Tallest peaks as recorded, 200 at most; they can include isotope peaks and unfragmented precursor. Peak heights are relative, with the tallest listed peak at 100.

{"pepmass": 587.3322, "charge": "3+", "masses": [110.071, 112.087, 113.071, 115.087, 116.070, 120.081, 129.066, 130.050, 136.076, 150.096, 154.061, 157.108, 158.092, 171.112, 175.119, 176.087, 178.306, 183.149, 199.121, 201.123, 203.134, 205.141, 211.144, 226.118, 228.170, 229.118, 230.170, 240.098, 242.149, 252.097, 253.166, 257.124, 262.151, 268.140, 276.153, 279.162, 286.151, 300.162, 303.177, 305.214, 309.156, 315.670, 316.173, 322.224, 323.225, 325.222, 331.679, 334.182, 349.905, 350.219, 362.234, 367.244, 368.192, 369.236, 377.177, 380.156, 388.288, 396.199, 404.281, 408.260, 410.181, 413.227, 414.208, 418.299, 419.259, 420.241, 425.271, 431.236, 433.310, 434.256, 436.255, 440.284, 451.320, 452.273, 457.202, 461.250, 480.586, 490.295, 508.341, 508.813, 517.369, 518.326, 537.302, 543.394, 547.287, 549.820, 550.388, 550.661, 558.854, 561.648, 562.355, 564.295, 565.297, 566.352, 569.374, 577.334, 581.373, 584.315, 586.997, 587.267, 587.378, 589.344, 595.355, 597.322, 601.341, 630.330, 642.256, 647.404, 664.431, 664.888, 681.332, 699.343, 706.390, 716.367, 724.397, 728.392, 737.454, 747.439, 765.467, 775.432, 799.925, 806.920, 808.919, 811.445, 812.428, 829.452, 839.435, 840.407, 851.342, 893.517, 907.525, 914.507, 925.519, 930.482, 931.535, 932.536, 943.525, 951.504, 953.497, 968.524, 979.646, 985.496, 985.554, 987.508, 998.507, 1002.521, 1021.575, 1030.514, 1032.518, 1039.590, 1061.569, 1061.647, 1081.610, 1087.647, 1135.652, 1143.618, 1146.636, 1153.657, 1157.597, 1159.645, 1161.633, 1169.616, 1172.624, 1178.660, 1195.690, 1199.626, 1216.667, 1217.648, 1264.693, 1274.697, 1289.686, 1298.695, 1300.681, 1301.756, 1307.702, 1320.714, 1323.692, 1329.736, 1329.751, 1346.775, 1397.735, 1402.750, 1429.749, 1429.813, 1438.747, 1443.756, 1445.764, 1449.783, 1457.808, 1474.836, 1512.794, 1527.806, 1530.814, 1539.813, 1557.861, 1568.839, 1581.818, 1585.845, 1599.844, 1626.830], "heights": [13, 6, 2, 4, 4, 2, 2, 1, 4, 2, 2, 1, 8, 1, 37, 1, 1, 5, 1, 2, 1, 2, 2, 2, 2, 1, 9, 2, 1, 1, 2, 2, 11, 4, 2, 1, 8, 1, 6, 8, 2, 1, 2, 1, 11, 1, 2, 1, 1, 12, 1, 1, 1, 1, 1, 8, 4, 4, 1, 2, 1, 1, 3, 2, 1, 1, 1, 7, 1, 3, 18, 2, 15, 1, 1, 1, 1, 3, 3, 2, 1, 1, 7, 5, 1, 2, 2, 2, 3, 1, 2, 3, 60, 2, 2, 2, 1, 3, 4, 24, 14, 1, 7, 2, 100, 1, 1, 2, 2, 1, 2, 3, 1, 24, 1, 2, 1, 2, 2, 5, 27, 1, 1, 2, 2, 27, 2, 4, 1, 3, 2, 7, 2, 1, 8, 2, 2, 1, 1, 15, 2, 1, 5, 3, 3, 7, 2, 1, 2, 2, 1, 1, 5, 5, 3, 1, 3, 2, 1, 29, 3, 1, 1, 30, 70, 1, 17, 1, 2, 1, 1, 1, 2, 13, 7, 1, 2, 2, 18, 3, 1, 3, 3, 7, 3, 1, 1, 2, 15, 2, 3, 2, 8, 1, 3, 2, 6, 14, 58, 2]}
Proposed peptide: [+304.2071]-MEPLRLDGLQQR
ID confidence: very high, 99%
Mods: a TMTpro tag on the N-terminus
Elemental formula: C69[13C]7H131N21[15N]2O22S
Monoisotopic mass: 1758.9735 Da
Share of listed intensity explained: 56%
Bond coverage: 11 of 11
Protein: Protein Niban 2 (Niban2, Q8R1F1)
Location: 409-420
Protein's organism: Mus musculus
Annotated peaks: {"112.087": "imm R-NH3", "157.108": "y1-H2O", "158.092": "y1-NH3", "171.112": "GL internal", "175.119": "y1", "183.149": "PL-CO internal", "201.123": "LD-CO internal", "211.144": "PL internal", "229.118": "LD internal", "242.149": "LQ internal", "257.124": "QQ internal", "286.151": "y2-NH3", "303.177": "y2", "305.214": "intact tag", "367.244": "PLR internal", "408.260": "a1", "413.227": "y3-H2O", "414.208": "y3-NH3", "431.236": "y3", "436.255": "b1", "537.302": "a2", "547.287": "b2-H2O", "549.820": "y9^2", "565.297": "b2", "584.315": "y5-NH3", "589.344": "y10-H2O^2", "595.355": "PLRLD internal", "601.341": "y5", "699.343": "y6-NH3", "716.367": "y6", "747.439": "a4", "775.432": "b4", "811.445": "y7-H2O", "812.428": "y7-NH3", "829.452": "y7", "914.507": "b5-NH3", "931.535": "b5", "932.536": "b5+i", "968.524": "y8-NH3", "985.554": "y8", "1081.610": "y9-NH3", "1159.645": "b7", "1178.660": "y10-NH3", "1195.690": "y10", "1216.667": "b8", "1301.756": "a9", "1307.702": "y11-NH3", "1329.751": "b9", "1429.813": "a10", "1457.808": "b10", "1568.839": "b11-NH3"}

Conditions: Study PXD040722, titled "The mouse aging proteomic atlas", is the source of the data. The sample was prepared from Mus musculus. Conditions of this sample: strain: C57BL/6J; genotype: wild type; mixed in run: ages 6, 15, 24 and 30 months. The sample was digested using trypsin. The data come from Orbitrap Fusion Lumos.